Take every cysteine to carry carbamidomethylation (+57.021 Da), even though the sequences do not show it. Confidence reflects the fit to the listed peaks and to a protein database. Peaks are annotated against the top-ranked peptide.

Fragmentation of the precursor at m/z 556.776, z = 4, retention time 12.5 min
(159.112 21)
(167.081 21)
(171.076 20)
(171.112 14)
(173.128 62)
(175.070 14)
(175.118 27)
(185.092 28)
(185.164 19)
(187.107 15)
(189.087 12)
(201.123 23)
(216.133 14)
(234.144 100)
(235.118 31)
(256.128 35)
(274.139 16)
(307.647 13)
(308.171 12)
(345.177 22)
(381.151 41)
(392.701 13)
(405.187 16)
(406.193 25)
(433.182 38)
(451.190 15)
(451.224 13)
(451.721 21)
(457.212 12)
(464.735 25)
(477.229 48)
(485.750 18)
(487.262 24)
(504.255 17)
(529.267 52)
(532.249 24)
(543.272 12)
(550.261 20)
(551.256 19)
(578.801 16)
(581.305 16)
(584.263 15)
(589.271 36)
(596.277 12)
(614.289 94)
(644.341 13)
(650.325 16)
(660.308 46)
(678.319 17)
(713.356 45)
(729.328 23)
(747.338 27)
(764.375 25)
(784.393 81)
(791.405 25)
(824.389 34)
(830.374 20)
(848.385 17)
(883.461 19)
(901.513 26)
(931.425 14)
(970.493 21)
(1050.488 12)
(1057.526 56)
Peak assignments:
* 234.144 = y_2
* 406.193 = y_4
* 477.229 = y_5
* 614.289 = y_6
* 307.647 = y_6²⁺
* 713.356 = y_7
* 784.393 = y_8
* 392.701 = y_8²⁺
* 883.461 = y_9
* 970.493 = y_10
* 485.750 = y_10²⁺
* 1057.526 = y_11
* 529.267 = y_11²⁺
* 578.801 = y_12²⁺
* 451.190 = b_4
* 550.261 = b_5
* 678.319 = b_7
* 216.133 = y_2-H2O
* 596.277 = y_6-H2O
* 433.182 = b_4-H2O
* 532.249 = b_5-H2O
* 589.271 = b_6-H2O
* 660.308 = b_7-H2O
* 747.338 = b_8-H2O
* 848.385 = b_9-H2O
* 1050.488 = b_11-H2O
* 189.087 = a_2
* 650.325 = a_7
* 159.112 = int VS-CO
* 167.081 = int SP-H2O
* 171.112 = int VA
* 173.128 = int TV-CO
* 175.070 = int SS
* 185.092 = int SP
* 187.107 = int VS
* 201.123 = int TV
* 235.118 = int PH
* 256.128 = int VSS-H2O
* 274.139 = int VSS
* 308.171 = int AVH
* 345.177 = int SSVA
* 381.151 = int HAGD
Call: ESPHVGASTTTVSSVAVHAGDSK
Match confidence: 0.99
Explained intensity: 74%; Cleavages seen: 13 of 22; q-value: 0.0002; Protein match: Coiled-coil domain-containing protein 141 (Ccdc141, E9Q8Q6); Taxon: Mus musculus; Order not shown by the fragments: E1-H4, G6-A7, S8-T11, G20-D21, S22-K23

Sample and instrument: Sample organism: Mus musculus. Experimental condition: genotype: wild type; treatment: anti-MCCA antibody pull-down. Proteins were digested with trypsin. The peptide ions were fragmented by HCD; the mass spectrometer was Q Exactive.